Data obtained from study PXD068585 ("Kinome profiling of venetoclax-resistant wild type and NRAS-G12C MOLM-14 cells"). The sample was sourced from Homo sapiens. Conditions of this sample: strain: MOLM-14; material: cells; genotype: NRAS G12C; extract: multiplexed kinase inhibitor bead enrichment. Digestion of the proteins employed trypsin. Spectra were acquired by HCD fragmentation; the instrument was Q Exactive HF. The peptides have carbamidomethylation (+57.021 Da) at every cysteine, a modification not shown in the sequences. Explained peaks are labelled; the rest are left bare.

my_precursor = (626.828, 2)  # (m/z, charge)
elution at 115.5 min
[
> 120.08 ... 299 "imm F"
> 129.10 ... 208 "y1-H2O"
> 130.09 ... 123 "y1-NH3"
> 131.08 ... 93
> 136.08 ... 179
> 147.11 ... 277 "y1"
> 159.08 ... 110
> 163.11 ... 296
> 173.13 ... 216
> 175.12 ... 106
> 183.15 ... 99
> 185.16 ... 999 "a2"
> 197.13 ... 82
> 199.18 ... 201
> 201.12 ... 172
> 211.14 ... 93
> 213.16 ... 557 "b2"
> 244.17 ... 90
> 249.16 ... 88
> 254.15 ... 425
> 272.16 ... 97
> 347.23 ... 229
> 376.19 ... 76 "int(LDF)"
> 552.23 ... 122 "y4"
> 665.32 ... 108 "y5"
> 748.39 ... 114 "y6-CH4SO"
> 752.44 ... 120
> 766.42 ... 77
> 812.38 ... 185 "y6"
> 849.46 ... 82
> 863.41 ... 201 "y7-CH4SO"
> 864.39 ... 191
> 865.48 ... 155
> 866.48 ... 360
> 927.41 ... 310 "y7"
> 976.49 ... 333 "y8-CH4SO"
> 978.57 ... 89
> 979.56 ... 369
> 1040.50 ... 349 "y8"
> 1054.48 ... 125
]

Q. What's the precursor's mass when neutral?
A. Multiplying (m/z − 1.00728) by 2 gives a neutral mass of 1251.641 Da.

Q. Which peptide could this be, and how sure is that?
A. VLLDFLM[+15.9949]EEK
Estimated confidence: 0.99

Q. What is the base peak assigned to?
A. What appears at m/z 185.16 is a2, namely the first 2 residues (VL), charge 1+, minus CO.

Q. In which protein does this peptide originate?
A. Gamma-tubulin complex component 2 (TUBGCP2, Q9BSJ2), residues 498 to 507.

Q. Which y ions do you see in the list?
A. y1, y4, y5, y6, y7 and y8.